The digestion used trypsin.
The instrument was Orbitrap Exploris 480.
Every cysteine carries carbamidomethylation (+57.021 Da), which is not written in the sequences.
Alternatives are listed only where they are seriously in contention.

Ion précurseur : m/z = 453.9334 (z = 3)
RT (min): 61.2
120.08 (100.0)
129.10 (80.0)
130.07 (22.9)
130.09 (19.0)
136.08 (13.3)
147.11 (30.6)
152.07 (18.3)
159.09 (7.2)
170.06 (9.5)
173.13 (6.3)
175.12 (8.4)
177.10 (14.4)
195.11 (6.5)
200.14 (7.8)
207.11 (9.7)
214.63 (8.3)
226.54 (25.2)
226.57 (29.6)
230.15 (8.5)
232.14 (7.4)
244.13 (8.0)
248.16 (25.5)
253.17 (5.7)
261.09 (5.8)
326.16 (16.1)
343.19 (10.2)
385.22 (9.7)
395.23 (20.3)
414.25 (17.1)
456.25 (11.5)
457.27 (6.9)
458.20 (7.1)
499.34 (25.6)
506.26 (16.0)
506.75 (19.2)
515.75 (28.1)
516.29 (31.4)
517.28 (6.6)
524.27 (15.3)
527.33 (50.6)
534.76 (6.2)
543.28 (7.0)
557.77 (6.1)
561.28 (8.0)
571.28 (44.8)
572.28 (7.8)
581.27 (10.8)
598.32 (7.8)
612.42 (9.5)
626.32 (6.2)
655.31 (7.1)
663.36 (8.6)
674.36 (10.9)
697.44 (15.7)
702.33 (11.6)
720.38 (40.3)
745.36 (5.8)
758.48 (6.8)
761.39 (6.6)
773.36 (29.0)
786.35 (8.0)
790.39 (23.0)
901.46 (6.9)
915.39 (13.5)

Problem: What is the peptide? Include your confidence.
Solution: RTVGIIGFGNIGR - high

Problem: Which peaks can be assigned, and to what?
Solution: imm. F = 120.08 | y1 = 175.12 | y2 = 232.14 | b4 = 414.25 | a5 = 499.34 | y5 = 516.29 | b5 = 527.33 | y6 = 663.36 | y7 = 720.38

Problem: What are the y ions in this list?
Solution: y1, y2, y5, y6 and y7.

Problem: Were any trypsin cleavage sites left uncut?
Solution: 1 missed: after R1.

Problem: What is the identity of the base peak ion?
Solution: m/z 120.08 is assigned as imm. F, that is, the immonium ion of phenylalanine.

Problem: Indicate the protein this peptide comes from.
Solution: Phosphoglycerate dehydrogenase-like oxidoreductase (Ferpe_0341, H9UAD9), residues 140 to 152.